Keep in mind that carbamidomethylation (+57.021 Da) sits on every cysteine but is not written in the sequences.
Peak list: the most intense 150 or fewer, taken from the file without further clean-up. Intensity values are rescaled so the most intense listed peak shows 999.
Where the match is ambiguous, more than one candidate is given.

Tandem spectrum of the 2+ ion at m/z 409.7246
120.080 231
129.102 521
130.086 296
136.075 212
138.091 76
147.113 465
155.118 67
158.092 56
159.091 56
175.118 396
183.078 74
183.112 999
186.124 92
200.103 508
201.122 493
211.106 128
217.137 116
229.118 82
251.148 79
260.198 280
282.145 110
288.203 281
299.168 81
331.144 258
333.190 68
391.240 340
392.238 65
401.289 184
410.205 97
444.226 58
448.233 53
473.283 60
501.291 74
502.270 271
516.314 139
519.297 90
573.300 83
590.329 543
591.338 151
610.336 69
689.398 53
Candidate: EVAQMLK, probability 99%
Chemical formula: C35H63N9O11S
Mass error: -2.6 ppm
Order taken from the database: none
What each peak is: {"590.329": "y5", "129.102": "y1-H2O", "201.122": "a2", "147.113": "y1", "391.240": "y3", "130.086": "y1-NH3", "260.198": "y2", "502.270": "y4-NH3", "331.144": "int AQM", "591.338": "y5+i", "211.106": "b2-H2O", "282.145": "b3-H2O", "519.297": "y4", "573.300": "y5-NH3", "229.118": "b2", "444.226": "int AQML", "689.398": "y6"}

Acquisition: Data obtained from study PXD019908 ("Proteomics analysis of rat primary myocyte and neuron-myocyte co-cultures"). Species: Rattus norvegicus. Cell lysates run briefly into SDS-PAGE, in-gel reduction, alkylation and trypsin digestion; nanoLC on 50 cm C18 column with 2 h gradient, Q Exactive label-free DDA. The sample was digested using trypsin. The instrument was Q Exactive.